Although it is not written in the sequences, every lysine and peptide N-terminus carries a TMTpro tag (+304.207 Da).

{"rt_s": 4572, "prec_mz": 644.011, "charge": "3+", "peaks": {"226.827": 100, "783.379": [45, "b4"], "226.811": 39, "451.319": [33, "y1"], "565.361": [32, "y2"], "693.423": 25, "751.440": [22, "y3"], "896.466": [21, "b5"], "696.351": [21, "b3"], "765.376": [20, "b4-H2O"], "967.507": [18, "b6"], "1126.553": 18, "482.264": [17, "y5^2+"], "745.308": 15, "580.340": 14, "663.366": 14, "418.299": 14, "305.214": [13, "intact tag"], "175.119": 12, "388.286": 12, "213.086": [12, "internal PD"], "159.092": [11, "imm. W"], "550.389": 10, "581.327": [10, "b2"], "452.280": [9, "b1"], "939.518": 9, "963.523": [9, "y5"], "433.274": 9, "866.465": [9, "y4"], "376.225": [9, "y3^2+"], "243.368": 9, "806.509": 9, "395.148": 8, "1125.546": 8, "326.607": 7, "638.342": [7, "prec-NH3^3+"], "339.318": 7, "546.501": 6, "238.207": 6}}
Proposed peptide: FEDSLAPDWNK
Estimated probability: 99%
Mods: only the fixed ones; Chemical formula: C76[13C]14H134N16[15N]4O26; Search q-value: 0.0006; Termini: one end was not made by the enzyme

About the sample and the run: Peptides were produced with trypsin as the protease. Spectrometer: Orbitrap Fusion Lumos.